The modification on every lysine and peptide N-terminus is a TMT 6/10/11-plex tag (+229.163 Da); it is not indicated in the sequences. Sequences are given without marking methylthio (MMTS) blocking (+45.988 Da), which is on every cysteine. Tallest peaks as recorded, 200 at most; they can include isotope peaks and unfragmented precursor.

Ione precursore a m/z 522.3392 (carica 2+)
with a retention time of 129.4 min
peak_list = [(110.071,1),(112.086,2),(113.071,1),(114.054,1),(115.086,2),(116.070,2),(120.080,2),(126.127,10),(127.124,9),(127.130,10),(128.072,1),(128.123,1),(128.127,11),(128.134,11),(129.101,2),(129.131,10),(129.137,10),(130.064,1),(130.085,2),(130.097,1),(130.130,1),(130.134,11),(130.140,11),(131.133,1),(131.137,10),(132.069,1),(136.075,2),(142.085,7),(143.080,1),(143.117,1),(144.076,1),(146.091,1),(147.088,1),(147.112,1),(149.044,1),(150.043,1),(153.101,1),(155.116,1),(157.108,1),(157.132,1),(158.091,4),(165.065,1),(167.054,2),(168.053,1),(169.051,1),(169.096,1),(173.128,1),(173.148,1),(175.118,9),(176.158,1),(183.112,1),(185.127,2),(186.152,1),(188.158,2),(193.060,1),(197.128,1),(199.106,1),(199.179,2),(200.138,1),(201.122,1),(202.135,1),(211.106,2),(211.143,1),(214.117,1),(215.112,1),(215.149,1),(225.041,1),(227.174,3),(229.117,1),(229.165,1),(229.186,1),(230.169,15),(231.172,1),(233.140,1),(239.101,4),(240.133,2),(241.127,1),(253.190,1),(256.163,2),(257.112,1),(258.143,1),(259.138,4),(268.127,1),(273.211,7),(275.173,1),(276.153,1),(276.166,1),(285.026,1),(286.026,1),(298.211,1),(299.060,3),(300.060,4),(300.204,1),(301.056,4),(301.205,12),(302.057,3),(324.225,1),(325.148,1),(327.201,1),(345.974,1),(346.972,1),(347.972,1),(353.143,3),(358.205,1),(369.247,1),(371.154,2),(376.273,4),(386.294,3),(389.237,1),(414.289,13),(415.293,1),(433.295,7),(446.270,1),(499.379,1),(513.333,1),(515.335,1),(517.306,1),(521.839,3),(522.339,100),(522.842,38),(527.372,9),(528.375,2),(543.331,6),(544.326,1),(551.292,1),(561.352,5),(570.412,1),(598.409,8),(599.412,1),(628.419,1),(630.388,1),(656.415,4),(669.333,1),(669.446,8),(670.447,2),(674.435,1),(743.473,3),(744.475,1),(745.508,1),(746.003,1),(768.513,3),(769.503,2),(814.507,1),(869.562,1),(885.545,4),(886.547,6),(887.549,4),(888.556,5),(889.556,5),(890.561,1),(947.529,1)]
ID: ALLAAVTR
Estimated confidence: 99%
Alternatives: -
Modifications: only the fixed ones
Calculated mass: 1042.6702 Da
Precursor mass error: -6.1 ppm
Intensity explained: 70%
Cleavages seen: 7 of 7
Precursor neutral mass: 1042.664 Da
Ions assigned: immonium R-NH3 112.086, reporter ion 126.127, reporter ion 127.124, reporter ion 127.130, reporter ion 128.123, reporter ion 128.127, reporter ion 128.134, reporter ion 129.131, reporter ion 129.137, reporter ion 130.130, reporter ion 130.134, reporter ion 130.140, reporter ion 131.133, reporter ion 131.137, y1-H2O 157.108, y1-NH3 158.091, y1 175.118, whole tag 230.169, whole tag iso1 231.172, internal-LAA 256.163, y2-NH3 259.138, a1 273.211, y2 276.166, internal-LLA 298.211, b1 301.205, y3-NH3 358.205, internal-LLAA 369.247, a2 386.294, b2 414.289, b2 iso1 415.293, y4 446.270, a3 499.379, prec-H2O 2+ 513.333, y5 517.306, prec 2+ 522.339, prec 2+ iso1 522.842, b3 527.372, b3 iso1 528.375, a4 570.412, b4 598.409, b4 iso1 599.412, y6 630.388, b5 669.446, b5 iso1 670.447, y7 743.473, y7 iso1 744.475, b6 768.513, b7 869.562

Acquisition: The study's record names Mus musculus and Rattus norvegicus. Cleaved with trypsin. Instrument: Q Exactive HF.